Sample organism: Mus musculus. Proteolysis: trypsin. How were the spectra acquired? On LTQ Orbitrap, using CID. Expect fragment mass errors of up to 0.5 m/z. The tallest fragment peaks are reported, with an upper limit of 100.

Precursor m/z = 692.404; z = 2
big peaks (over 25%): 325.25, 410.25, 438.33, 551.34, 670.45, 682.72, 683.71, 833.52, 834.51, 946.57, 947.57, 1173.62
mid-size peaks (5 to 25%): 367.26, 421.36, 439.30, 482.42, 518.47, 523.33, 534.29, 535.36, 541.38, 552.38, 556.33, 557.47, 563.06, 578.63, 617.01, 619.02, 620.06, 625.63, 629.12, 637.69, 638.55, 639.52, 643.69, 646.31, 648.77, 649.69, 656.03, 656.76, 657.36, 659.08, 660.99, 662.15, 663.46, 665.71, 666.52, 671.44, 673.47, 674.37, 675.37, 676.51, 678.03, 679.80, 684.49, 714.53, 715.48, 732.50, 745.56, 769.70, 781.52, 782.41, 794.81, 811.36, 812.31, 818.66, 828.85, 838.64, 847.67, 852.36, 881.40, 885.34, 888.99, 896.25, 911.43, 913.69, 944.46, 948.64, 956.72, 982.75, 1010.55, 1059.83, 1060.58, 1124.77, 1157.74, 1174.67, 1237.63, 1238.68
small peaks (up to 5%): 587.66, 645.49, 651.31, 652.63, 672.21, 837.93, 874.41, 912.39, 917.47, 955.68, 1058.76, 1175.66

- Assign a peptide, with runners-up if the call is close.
  PLNIIYNPQAIK (confidence 99%)

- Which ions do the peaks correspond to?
  y5 (556.33) | y6 (670.45) | y7 (833.52) | y8 (946.57) | y10 (1173.62) | b3 (325.25) | b4 (438.33) | b5 (551.34) | b6 (714.53) | b10 (1124.77) | b11 (1237.63) | b4-NH3 (421.36) | b5-NH3 (534.29) | a4 (410.25) | a5 (523.33) | b4 isotope (439.30) | b5 isotope (552.38) | y5 isotope (557.47) | y6 isotope (671.44) | b6 isotope (715.48) | y7 isotope (834.51) | y8 isotope (947.57) | y10 isotope (1174.67)

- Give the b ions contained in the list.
  b3, b4, b5, b6, b10 and b11.

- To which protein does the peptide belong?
  Vacuolar protein sorting 13D (Vps13d, B1ART2), residues 633 to 644.

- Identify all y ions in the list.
  y5, y6, y7, y8 and y10.

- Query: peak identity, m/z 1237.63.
  You are looking at b11 at m/z 1237.63, which corresponds to the first 11 residues (PLNIIYNPQAI), charge 1+.